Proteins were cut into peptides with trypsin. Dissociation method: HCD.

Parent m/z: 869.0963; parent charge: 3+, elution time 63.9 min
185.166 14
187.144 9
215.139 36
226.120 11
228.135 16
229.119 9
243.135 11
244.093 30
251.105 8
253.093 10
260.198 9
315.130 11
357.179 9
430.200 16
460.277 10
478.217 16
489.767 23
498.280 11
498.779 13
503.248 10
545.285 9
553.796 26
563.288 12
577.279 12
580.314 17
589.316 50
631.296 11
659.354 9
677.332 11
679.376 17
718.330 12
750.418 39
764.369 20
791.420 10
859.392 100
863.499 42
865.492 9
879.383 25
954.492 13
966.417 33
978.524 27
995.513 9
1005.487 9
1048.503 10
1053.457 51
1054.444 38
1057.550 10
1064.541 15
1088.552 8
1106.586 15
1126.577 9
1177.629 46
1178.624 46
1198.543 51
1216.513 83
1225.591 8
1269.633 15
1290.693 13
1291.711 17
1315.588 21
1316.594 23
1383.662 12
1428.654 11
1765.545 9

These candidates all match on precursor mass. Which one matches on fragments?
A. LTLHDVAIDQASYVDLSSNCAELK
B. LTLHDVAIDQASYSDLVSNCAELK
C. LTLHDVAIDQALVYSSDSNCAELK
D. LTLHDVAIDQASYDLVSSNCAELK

LTLHDVAIDQALVYSSDSNCAELK, choice C. The matched b and y ions number 17 for A, 17 for B, 23 for C and 17 for D.

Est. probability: 99%
Fragment matches: a2 (187.144), b2 (215.139), internal ID (229.119), internal EL (243.135), internal DQ (244.093), internal YS (251.105), internal HD (253.093), y2 (260.198), internal DQA (315.130), internal IDQ (357.179), y4 (460.277), b9^2 (489.767), y5-H2O (545.285), b10^2 (553.796), y5 (563.288), b5 (580.314), b11^2 (589.316), y6 (677.332), b6 (679.376), b7 (750.418), y7 (764.369), b8 (863.499), y8 (879.383), y9 (966.417), b9 (978.524), y10 (1053.457), b10 (1106.586), b11 (1177.629), b11 iso1 (1178.624), y11 (1216.513), b12 (1290.693), y12 (1315.588), y12 iso1 (1316.594), y13 (1428.654)